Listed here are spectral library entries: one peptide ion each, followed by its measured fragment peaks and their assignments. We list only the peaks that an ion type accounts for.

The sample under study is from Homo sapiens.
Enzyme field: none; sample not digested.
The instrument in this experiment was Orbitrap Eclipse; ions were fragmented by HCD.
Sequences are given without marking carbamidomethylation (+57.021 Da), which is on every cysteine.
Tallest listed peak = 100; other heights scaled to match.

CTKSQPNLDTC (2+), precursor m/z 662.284
133.042  20 [a1]
179.047  100 [y1]
212.102  19 [PN internal]
234.090  11 [a2]
262.086  21 [b2]
280.096  73 [y2]
377.113  26 [y3-H2O]
390.185  10 [b3]
395.119  10 [y3]
400.177  12 [b7-NH3²⁺]
408.690  10 [b7²⁺]
440.213  22 [PNLD internal]
522.742  10 [b9²⁺]
587.261  24 [b5-H2O]
588.255  11 [b5-NH3]
605.276  47 [b5]
653.290  15 [precursor-H2O²⁺]
653.773  13 [precursor-NH3²⁺]
701.295  12 [y6-H2O]
719.304  30 [y6]
816.383  16 [b7]
929.440  19 [b8]
1044.477  24 [b9]
1145.539  13 [b10]
Confidence: 0.99

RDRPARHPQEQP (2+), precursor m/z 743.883
226.117  8 [y2-H2O]
227.107  3 [y2-NH3]
255.107  4 [b2-NH3]
272.134  35 [b2]
355.160  5 [y3-H2O]
428.229  5 [b3]
483.221  5 [y4-H2O]
598.279  5 [y5]
599.813  5 [y10-NH3²⁺]
608.320  11 [y10²⁺]
613.812  7 [b10-NH3²⁺]
622.323  12 [b10²⁺]
657.322  6 [y11-NH3²⁺]
665.833  10 [y11²⁺]
677.846  5 [b11-NH3²⁺]
686.352  10 [b11²⁺]
686.851  15 [b11²⁺+i]
734.880  37 [precursor-H2O²⁺]
735.373  100 [precursor-NH3²⁺]
1059.535  12 [y9]
1198.594  4 [y10-NH3]
1215.624  18 [y10]
Confidence: 0.99